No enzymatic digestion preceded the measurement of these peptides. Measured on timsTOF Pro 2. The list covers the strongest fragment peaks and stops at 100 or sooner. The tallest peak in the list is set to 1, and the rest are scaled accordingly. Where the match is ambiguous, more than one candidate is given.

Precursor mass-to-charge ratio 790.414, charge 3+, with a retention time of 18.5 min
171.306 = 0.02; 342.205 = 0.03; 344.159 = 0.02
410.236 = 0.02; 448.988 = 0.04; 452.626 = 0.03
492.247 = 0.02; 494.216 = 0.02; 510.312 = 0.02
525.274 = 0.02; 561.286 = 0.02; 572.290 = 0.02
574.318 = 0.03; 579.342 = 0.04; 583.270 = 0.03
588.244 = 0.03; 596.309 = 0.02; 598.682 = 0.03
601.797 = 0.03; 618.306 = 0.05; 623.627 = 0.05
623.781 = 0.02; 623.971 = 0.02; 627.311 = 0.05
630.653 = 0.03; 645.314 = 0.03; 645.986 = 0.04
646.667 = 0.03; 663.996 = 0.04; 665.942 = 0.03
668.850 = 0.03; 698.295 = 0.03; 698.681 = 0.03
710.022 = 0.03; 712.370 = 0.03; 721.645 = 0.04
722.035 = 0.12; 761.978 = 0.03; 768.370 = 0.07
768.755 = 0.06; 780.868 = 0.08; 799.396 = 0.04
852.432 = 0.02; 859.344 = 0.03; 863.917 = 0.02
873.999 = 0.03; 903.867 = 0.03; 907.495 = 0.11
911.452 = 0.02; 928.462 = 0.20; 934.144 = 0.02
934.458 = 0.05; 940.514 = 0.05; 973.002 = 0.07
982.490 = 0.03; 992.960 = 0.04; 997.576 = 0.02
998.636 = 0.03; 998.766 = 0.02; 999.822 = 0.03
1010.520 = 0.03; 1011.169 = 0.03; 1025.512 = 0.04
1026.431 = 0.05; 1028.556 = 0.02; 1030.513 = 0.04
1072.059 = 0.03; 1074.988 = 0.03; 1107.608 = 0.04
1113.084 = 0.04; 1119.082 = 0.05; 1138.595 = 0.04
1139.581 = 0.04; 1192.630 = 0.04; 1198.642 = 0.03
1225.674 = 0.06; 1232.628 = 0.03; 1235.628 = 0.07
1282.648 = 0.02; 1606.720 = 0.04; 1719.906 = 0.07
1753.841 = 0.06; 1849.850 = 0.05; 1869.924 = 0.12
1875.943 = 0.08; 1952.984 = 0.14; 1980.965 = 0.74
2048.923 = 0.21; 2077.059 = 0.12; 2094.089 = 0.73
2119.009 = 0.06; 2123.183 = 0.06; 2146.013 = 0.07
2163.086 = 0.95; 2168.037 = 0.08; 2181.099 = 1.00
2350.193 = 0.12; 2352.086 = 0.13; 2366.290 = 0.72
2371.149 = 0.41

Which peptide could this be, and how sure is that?
KNVTELNEPLSNEERNLLSVA - confident, 98%

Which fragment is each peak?
2181.099 -> b_19, 2163.086 -> b_19-H2O, 1980.965 -> b_17, 2094.089 -> b_18, 928.462 -> b_8, 1952.984 -> a_17, 2077.059 -> b_18-NH3, 1225.674 -> b_11, 1753.841 -> b_15, 1849.850 -> b_16-H2O, 934.458 -> b_16²⁺, 1025.512 -> b_9, 799.396 -> b_14²⁺, 1030.513 -> y_9, 1138.595 -> b_10, 1139.581 -> b_10 isotope, 712.370 -> y_13-H2O²⁺, 342.205 -> b_3, 982.490 -> b_17-NH3²⁺, 572.290 -> b_5, 911.452 -> b_8-NH3, 561.286 -> b_10-NH3²⁺

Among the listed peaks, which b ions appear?
b3, b5, b8, b9, b10, b11, b14, b15, b16, b17, b18 and b19.

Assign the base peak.
m/z 2181.099 = b_19; the first 19 residues (KNVTELNEPLSNEERNLLS), charge 1+.

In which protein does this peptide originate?
14-3-3 protein gamma (Ywhag, P61983), residues 28 to 48.

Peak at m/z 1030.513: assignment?
The peak at m/z 1030.513 belongs to y_9, i.e. the last 9 residues (EERNLLSVA), charge 1+.